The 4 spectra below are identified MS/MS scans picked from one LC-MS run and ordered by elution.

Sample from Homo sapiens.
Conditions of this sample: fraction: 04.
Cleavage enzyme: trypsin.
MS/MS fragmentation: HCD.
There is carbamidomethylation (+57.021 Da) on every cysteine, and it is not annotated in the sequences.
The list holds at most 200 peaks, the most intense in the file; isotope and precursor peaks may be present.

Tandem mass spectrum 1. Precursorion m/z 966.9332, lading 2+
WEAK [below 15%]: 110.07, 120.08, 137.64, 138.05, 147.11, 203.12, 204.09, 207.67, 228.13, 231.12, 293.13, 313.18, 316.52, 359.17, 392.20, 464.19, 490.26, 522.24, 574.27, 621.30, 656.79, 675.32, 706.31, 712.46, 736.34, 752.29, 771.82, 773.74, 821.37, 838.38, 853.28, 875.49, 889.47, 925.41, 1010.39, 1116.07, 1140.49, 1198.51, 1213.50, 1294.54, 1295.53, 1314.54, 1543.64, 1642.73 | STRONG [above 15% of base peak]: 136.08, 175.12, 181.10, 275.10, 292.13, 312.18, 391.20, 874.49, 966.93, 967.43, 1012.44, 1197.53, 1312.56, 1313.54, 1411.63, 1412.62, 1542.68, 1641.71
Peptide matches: {"YQVMVN(deam)GQSSYTFDHR": "very strong"}
Explained intensity: 80% | Taxon: Homo sapiens
Peaks accounted for:
175.12 → y1
312.18 → y2
574.27 → y4
675.32 → y5
838.38 → y6
925.41 → y7
1012.44 → y8
1140.49 → y9
1197.53 → y10
1312.56 → y11
656.79 → y11++
1411.63 → y12
706.31 → y12++
1542.68 → y13
821.37 → y14++
292.13 → b2
391.20 → b3
522.24 → b4
621.30 → b5
736.34 → b6
1294.54 → y11-H2O
1295.53 → y11-NH3
275.10 → b2-NH3
966.93 → p++
203.12 → internal VM-CO
228.13 → internal QV
231.12 → internal VM
359.17 → internal QVM
110.07 → Imm-H
120.08 → Imm-F
136.08 → Imm-Y
293.13 → b2 13C
313.18 → y2 13C
392.20 → b3 13C
967.43 → p++ 13C
1412.62 → y12 13C

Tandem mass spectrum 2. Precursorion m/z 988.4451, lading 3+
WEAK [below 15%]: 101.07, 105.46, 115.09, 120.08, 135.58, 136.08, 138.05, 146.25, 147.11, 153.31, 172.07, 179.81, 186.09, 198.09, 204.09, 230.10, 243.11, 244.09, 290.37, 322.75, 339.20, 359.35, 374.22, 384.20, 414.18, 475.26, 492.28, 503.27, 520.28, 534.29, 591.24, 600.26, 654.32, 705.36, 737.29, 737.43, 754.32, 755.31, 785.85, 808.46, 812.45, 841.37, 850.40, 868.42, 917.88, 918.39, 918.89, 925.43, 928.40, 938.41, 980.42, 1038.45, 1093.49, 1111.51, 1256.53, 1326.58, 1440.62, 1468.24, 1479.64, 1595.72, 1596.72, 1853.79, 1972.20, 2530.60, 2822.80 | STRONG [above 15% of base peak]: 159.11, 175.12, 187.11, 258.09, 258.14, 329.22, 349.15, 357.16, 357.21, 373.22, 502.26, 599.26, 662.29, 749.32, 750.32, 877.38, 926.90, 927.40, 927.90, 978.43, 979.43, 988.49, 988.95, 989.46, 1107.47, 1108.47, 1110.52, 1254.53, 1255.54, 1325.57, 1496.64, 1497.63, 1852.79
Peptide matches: {"SVAVYGQYGGQPCVGNAFETQSCEPTR picked at isotope +1": "strong"}
Explained intensity: 71% | Taxon: Homo sapiens
Peaks accounted for:
175.12 → y1
373.22 → y3
502.26 → y4
662.29 → y5
749.32 → y6
877.38 → y7
978.43 → y8
1107.47 → y9
1254.53 → y10
1325.57 → y11
1496.64 → y13
1595.72 → y14
1852.79 → y16
926.90 → y16++
187.11 → b2
258.14 → b3
357.21 → b4
520.28 → b5
705.36 → b7
868.42 → b8
925.43 → b9
1110.52 → b11
1479.64 → y13-NH3
917.88 → y16-H2O++
339.20 → b4-H2O
850.40 → b8-H2O
1093.49 → b11-NH3
159.11 → a2
329.22 → a4
492.28 → a5
172.07 → internal GN
186.09 → internal GQ
230.10 → internal PC-CO
243.11 → internal GGQ
258.09 → internal PC
349.15 → internal YGQ
357.16 → internal PCV
414.18 → internal PCVG
599.26 → internal PCVGNA
101.07 → Imm-Q
120.08 → Imm-F
136.08 → Imm-Y
374.22 → y3 13C
750.32 → y6 13C
918.39 → y16-H2O++ 13C
918.89 → y16-H2O++ 13C2
927.40 → y16++ 13C
927.90 → y16++ 13C2
928.40 → y16++ 13C3
979.43 → y8 13C
1108.47 → y9 13C
1255.54 → y10 13C
1256.53 → y10 13C2
1326.58 → y11 13C
1497.63 → y13 13C
1596.72 → y14 13C
1853.79 → y16 13C

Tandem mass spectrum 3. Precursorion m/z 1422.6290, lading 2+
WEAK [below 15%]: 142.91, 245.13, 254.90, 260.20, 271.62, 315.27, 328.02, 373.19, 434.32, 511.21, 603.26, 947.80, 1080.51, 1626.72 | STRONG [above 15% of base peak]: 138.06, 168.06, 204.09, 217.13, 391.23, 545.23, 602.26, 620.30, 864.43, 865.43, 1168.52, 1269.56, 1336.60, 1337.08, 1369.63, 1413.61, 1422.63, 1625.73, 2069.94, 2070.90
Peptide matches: {"GDPFQNDPFAEQQTTSTDPFGGDPFK picked at isotope +1": "strong"}
Explained intensity: 61% | Taxon: Homo sapiens
Peaks accounted for:
391.23 → y3
620.30 → y6
864.43 → y8
1080.51 → y10
1369.63 → y13
1625.73 → y15
2069.94 → y19
545.23 → b5
1413.61 → p-NH3++
217.13 → internal PF-CO
245.13 → internal PF
373.19 → internal PFQ
602.26 → internal PFQND
603.26 → internal PFQND 13C
865.43 → y8 13C
1626.72 → y15 13C

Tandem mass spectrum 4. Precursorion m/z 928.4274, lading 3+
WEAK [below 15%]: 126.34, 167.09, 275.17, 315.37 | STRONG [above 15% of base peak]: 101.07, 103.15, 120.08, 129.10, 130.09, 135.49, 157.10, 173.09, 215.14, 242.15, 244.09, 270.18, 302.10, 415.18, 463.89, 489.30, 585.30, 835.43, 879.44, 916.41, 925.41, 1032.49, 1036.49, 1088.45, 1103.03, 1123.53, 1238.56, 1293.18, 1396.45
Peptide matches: {"(carb)-LLEDGEDFNLGDALDSSNSMQTIQK": "strong"}
Explained intensity: 68% | Taxon: Homo sapiens
Peaks accounted for:
275.17 → y2
489.30 → y4
835.43 → y7
1036.49 → y9
1123.53 → y10
1238.56 → y11
157.10 → b1
270.18 → b2
130.09 → y1-NH3
129.10 → a1
215.14 → internal TI
242.15 → internal IQ
244.09 → internal GDA
415.18 → internal LEDG
101.07 → Imm-Q
120.08 → Imm-F